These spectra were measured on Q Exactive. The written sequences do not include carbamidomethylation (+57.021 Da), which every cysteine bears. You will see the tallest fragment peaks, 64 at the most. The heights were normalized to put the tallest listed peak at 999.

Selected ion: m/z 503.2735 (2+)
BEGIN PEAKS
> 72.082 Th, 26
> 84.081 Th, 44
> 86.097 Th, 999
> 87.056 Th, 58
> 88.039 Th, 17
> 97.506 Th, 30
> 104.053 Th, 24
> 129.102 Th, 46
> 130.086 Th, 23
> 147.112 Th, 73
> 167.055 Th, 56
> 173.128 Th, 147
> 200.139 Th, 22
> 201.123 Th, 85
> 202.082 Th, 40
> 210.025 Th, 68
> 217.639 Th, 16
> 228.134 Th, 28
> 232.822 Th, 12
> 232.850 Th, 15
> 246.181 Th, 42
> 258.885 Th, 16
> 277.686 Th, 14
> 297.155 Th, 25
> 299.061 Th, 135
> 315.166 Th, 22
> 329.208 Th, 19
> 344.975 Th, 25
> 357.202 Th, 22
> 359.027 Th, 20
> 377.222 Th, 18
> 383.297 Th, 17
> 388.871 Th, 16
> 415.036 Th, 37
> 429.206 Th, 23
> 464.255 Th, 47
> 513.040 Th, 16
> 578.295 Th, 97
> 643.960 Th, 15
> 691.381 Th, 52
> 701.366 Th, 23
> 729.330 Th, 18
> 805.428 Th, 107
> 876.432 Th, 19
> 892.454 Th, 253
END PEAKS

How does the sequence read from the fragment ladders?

The uncharged mass of the precursor at m/z 503.2735 (2+) is 1004.532 Da.

y ladder from the C-terminus, baseline water + proton = 19.018:
y1 147.112: +128.094 = K
y2 246.181: +99.069 = V
y4 464.255: +218.074 = a gap consistent with A + M(+15.99), or M + S
y5 578.295: +114.040 = N
y6 691.381: +113.086 = L/I
y7 805.428: +114.047 = N
y8 892.454: +87.026 = S
Delta mass, final y ion to intact peptide (MH+): 113.09 = L/I

b series, N-terminal residue first, counted from a proton (1.007):
b2 201.123: +200.116 = a gap consistent with L/I + S, or T + V
b3 315.166: +114.043 = N

These singly charged ions give only part of the sequence: LSNLN[218.074]VK. Each L may be isoleucine.

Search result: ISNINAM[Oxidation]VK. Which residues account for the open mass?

Gap 218.074 -> AM[Oxidation] (218.073)
The peptide's calculated mass is 1004.532 Da.

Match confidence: 99%
Fragment assignments: imm. V 72.082, imm. K-NH3 84.081, imm. L/I 86.097, imm. N 87.056, imm. M 104.053, y1-H2O 129.102, y1-NH3 130.086, y1 147.112, a2 173.128, internal-NI-CO 200.139, b2 201.123, internal-SN 202.082, internal-NI 228.134, y2 246.181, b3-H2O 297.155, b3 315.166, internal-SNIN 429.206, y4 464.255, y5 578.295, y6 691.381, y7 805.428, y8 892.454